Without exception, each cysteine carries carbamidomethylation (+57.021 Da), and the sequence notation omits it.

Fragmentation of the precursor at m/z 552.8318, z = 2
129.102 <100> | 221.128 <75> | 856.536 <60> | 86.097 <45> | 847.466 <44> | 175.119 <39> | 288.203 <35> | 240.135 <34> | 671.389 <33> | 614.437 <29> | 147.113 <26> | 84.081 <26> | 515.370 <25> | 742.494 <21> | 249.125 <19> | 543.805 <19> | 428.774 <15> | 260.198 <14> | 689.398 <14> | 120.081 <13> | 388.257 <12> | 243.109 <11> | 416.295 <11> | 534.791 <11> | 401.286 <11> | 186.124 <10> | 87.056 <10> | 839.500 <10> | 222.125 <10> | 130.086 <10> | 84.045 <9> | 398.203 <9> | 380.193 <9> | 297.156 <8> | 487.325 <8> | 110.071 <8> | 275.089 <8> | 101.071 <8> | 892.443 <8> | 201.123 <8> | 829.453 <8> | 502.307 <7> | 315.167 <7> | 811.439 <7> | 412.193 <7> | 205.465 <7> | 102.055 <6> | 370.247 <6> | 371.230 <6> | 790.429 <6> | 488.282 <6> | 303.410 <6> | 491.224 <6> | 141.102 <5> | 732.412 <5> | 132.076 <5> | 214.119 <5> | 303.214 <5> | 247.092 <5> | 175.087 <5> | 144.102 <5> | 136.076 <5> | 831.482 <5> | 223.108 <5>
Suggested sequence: TFNQVVLKR (confidence 0.99)
Formula: C50H85N15O13
Precursor mass error: +3.5 ppm
Matched intensity: 43%
Backbone bonds with an ion: 8 of 8
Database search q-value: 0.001
Protein's organism: Homo sapiens
Measured neutral mass: 1103.649 Da
Cleavage: one end was not made by the enzyme
Stretches of unproven order: none
Explained peaks:
Q-17 immonium	84.045
K-17 immonium	84.081
L/I immonium	86.097
N immonium	87.056
Q immonium	101.071
F immonium	120.081
y1	175.119
a2	221.128
b2	249.125
y2	303.214
y3	416.295
y7^2	428.774
b4	491.224
y8^2	502.307
y4	515.370
y5	614.437
y6	742.494
y7-17	839.500
y7	856.536

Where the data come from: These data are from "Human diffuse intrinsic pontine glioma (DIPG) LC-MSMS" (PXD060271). The sample originates from Homo sapiens. enzyme=trypsin. The instrument in this experiment was Q Exactive HF; ions were fragmented by HCD.